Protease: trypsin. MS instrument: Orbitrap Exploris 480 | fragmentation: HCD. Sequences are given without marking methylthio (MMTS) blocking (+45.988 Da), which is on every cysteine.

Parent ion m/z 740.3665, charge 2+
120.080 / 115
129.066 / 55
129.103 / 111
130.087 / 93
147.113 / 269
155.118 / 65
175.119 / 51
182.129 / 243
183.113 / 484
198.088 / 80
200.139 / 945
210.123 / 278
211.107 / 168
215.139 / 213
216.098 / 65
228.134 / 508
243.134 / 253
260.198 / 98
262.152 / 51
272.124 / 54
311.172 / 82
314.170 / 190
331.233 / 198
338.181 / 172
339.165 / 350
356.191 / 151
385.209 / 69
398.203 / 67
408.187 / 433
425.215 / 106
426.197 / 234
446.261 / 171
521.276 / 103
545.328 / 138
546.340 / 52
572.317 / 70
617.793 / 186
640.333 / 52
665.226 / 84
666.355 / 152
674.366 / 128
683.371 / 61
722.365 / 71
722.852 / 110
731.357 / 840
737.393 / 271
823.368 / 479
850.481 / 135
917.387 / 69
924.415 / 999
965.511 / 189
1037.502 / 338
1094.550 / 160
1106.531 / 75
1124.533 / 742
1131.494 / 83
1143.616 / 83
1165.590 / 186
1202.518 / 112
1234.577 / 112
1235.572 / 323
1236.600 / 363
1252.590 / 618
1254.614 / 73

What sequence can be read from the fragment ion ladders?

For the precursor at m/z 740.3665 in charge state 2+, the neutral mass is 1478.718 Da.

The y series is read from the C-terminus and starts from water plus a proton (19.018):
y1 147.113: +128.095 = K
y2 260.198: +113.085 = L/I
y3 331.233: +71.035 = A
y4 446.261: +115.028 = D
y5 545.328: +99.067 = V
y6 674.366: +129.038 = E
y7 823.368: +149.002 = C(+45.99)
y8 924.415: +101.047 = T
y9 1037.502: +113.087 = L/I
y10 1124.533: +87.031 = S
y11 1252.590: +128.057 = Q
How far from the last y ion to MH+? 227.14 = possibly A + R, or L/I + N, or Q + V

Start at 1.007 (a proton) and follow the b series from the N-terminus:
b2 228.134: +227.127 = possibly A + R, or L/I + N, or Q + V
b3 356.191: +128.057 = Q

Putting the steps together: {227.127}QSLTCEVDALK. This is not a full sequence. Read L as L or I.

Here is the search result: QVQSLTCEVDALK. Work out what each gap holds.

227.127 = QV (calculated 227.127)
The peptide's calculated mass is 1478.711 Da.

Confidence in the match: confident
Fragment ions:
y1-H2O 129.103
y1-NH3 130.087
y1 147.113
int(QS-H2O) 198.088
a2 200.139
b2-H2O 210.123
b2-NH3 211.107
int(LT) 215.139
int(QS) 216.098
b2 228.134
y2 260.198
y3 331.233
b3-H2O 338.181
b3-NH3 339.165
b3 356.191
b4-H2O 425.215
b4-NH3 426.197
y4 446.261
y5 545.328
y11-H2O++ 617.793
b6-NH3 640.333
y6 674.366
prec-H2O++ 731.357
y7 823.368
b8-H2O 917.387
y8 924.415
y9 1037.502
y10-H2O 1106.531
y10 1124.533
b11-H2O 1202.518
y11-H2O 1234.577
y11-NH3 1235.572
y11 1252.590
Likely also present: LEAAEDIAYQLSR, charge 2, m/z 739.88; its peaks: y1 175.119, b2 243.134, y2 262.152, b3 314.170, b4 385.209, y5 666.355, y6 737.393, y7 850.481, y8 965.511, y9 1094.550, y10 1165.590